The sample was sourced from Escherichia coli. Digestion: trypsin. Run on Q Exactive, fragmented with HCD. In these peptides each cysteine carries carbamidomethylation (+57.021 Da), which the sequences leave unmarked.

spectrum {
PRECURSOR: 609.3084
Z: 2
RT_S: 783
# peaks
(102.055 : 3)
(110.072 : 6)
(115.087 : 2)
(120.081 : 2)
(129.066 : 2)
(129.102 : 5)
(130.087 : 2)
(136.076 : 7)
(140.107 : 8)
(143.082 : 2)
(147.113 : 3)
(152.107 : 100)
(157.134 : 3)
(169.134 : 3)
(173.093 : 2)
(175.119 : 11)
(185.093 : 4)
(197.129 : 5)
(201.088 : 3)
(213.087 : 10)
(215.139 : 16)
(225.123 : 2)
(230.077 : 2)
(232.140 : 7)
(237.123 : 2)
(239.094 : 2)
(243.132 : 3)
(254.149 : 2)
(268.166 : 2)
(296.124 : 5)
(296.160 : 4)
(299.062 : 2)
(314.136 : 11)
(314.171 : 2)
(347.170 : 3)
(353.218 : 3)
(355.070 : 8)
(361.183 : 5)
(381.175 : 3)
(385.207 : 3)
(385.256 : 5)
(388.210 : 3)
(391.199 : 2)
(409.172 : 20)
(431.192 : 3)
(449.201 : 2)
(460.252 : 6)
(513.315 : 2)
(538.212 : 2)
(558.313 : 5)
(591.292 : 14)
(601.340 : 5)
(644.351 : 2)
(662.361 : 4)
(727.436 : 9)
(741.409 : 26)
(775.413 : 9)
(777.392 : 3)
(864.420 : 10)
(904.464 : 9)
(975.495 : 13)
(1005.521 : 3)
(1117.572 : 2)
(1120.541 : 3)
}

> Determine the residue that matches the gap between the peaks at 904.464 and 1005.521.
They sit 101.057 apart, and that matches threonine (T) (residue mass 101.048).

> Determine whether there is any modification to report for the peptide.
Yes, report crotonylation on K9.

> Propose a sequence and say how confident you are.
PDTYPMAAK(+68.03)R
Match confidence: probable, 90%

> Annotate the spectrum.
136.076 = immonium Y; 175.119 = y1; 185.093 = a2; 213.087 = b2; 296.124 = b3-H2O; 314.136 = b3; 314.171 = y5-NH3²⁺; 513.315 = y4; 644.351 = y5; 741.409 = y6; 904.464 = y7; 1005.521 = y8; 1120.541 = y9

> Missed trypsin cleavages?
None.

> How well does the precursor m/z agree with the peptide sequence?
From the calculated m/z, 609.3028, an error of +9.2 ppm follows.

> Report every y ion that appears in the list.
y1, y4, y5, y6, y7, y8 and y9.

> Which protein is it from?
Asparagine--tRNA ligase (asnS, P58694), residues 106 to 115.